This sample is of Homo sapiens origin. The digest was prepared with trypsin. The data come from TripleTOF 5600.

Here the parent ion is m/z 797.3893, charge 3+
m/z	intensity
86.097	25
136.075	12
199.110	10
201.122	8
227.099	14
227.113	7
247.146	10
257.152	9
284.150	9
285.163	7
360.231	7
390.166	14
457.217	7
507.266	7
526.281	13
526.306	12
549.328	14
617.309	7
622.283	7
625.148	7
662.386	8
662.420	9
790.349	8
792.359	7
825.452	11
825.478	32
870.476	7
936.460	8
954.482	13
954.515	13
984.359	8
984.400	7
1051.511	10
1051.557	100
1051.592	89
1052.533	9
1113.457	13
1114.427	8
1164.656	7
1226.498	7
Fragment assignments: 662.39 y_5, 825.45 y_6 +Y, 954.52 y_7 +E, 1051.56 y_8 +P, 526.28 y_8++, 1164.66 y_9 +I, 247.15 b_2 +VF, 360.23 b_3 +I, 507.27 b_4 +M(ox), 622.28 b_5 +D, 984.40 b_8 +SC(cam)D, 1226.50 b_10 +EL, 390.17 internal PEY, 86.10 Imm-L/I, 136.08 Imm-Y
Peptide candidates:
* VFIM(ox)DSC(cam)DELIPEYLNFIR | near certain, 99%
Mass error: +5.3 ppm
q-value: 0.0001
From protein: Heat shock protein HSP 90-beta (HSP90AB1, P08238)
Location: 360-378
Protein's organism: Homo sapiens
Observed mass: 2389.146 Da